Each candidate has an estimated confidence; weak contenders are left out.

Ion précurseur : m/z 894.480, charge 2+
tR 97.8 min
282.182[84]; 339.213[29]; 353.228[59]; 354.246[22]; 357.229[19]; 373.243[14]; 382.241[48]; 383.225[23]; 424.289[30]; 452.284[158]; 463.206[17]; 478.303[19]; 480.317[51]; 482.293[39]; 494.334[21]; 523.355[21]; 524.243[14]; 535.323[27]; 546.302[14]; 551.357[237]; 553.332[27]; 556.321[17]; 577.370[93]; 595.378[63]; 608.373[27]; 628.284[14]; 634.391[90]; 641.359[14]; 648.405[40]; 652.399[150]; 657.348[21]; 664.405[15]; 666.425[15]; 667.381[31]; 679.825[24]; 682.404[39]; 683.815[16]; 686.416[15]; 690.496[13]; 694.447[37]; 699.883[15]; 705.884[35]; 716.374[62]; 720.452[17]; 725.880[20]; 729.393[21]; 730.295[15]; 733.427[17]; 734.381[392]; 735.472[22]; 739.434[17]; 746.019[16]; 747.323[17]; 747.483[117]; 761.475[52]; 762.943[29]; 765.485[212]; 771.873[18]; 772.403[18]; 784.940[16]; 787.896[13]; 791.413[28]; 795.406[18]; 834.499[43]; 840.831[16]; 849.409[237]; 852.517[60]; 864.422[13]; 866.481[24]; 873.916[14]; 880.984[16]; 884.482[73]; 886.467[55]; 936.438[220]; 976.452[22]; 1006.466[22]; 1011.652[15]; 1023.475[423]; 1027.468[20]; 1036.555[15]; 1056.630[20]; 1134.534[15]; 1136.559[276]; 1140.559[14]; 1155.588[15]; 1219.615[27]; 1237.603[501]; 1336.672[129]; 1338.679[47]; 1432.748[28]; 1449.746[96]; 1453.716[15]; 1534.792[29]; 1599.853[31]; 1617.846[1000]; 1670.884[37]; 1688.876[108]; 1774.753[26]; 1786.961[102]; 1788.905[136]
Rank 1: VAPALVTLSSDPEFSVR
ID confidence: very strong, 99%
Chemical formula: C80H130N20O26
Calculated monoisotopic mass: 1786.9465 Da
Intensity explained: 71%
Cleavages seen: 10 of 16
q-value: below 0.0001
Source protein: RAB11-binding protein RELCH (RELCH, Q9P260)
Position in protein: 1004-1020
Measured neutral mass: 1786.945 Da
Residues whose order the peaks leave open: P3-A4, P12-R17
Fragment ions: {"734.381": "y6+", "849.409": "y7+ +D", "936.438": "y8+ +S", "1023.475": "y9+ +S", "1136.559": "y10+ +L", "1237.603": "y11+ +T", "1336.672": "y12+ +V", "1449.746": "y13+ +L", "1617.846": "y15+ +PA", "1688.876": "y16+ +A", "452.284": "b5+", "551.357": "b6+ +V", "652.399": "b7+ +T", "765.485": "b8+ +L", "852.517": "b9+ +S", "716.374": "y6-H2O+", "1432.748": "y13-NH3+", "1599.853": "y15-H2O+", "1670.884": "y16-H2O+", "634.391": "b7-H2O+", "747.483": "b8-H2O+", "834.499": "b9-H2O+", "1036.555": "b11-H2O+", "424.289": "a5+", "523.355": "a6+", "282.182": "PAL internal", "482.293": "PALVT internal", "595.378": "PALVTL internal"}

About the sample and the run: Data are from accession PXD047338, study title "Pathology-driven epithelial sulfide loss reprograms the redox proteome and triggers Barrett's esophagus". Origin (species): Homo sapiens. Experimental condition: material: esophageal biopsy. Proteins were subjected to digestion with trypsin. Spectra from timsTOF Pro 2.